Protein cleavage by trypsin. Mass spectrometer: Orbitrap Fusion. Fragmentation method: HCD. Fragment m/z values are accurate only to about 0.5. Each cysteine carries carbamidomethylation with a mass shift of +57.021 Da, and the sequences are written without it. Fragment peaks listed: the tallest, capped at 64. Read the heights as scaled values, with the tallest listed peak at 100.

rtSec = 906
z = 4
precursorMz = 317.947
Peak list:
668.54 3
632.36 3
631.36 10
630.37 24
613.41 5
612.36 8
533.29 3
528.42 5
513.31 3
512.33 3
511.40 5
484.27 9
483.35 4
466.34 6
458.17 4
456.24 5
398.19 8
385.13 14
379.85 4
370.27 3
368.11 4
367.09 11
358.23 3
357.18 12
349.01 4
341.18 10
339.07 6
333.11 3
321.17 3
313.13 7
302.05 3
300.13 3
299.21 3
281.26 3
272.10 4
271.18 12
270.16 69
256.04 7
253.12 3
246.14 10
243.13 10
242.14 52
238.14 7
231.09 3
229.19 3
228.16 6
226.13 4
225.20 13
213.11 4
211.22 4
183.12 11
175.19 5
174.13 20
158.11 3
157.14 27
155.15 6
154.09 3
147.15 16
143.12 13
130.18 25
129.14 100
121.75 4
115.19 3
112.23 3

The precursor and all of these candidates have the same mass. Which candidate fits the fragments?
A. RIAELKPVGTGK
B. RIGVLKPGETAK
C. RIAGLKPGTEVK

RIAGLKPGTEVK, listed as C. Tally of matched b and y ions: 7 for A, 4 for B and 13 for C.

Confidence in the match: 0.99
What each peak is: 129.14 (a_1 or y_1-H2O), 147.15 (y_1), 228.16 (y_2-H2O), 242.14 (a_2), 246.14 (y_2), 270.16 (b_2), 341.18 (b_3), 357.18 (y_3-H2O), 398.19 (b_4), 533.29 (y_5), 630.37 (y_6), 631.36 (y_6 iso1)